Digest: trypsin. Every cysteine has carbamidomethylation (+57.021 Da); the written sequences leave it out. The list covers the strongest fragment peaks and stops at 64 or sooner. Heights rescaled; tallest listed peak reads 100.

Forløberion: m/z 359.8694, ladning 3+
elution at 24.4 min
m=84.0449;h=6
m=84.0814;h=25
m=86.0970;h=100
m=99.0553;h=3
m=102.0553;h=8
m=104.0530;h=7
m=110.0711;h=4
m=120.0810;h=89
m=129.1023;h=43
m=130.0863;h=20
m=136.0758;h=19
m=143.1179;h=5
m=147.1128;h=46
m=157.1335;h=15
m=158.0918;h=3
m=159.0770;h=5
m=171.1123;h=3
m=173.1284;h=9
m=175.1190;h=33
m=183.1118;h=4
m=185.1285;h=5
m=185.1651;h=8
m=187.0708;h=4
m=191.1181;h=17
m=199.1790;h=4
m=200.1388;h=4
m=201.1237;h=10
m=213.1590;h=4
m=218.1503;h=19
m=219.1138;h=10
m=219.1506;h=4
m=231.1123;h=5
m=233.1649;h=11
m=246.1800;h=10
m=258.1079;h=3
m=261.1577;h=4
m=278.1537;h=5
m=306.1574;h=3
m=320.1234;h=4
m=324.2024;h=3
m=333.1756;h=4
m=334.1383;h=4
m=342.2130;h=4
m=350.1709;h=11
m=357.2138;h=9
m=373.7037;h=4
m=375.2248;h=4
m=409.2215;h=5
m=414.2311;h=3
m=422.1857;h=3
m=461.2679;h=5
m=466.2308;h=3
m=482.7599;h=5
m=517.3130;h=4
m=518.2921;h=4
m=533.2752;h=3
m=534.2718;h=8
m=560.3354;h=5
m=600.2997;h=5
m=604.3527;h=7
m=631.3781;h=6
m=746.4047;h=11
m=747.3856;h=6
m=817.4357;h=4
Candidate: LFADAVKDAK (0.99)
Formula: C49H80N12O15 | Precursor error: -0.2 ppm | Bonds covered: 9 of 9
Assignments: imm. K-17 (84.0814), imm. L/I (86.0970), imm. F (120.0810), y1-18 (129.1023), y1-17 (130.0863), int(AV-28) (143.1179), y1 (147.1128), int(AD-28) (159.0770), int(AV) (171.1123), int(AD) (187.0708), int(FA-28) (191.1181), y2-18 (200.1388), y2-17 (201.1237), y2 (218.1503), int(FA) (219.1138), a2 (233.1649), int(ADA) (258.1079), b2 (261.1577), y3 (333.1756), int(FAD) (334.1383), y7^2 (373.7037), y8^2 (409.2215), int(DAVK) (414.2311), y4 (461.2679), y9^2 (482.7599), y5 (560.3354), y6 (631.3781), y7 (746.4047), y8 (817.4357)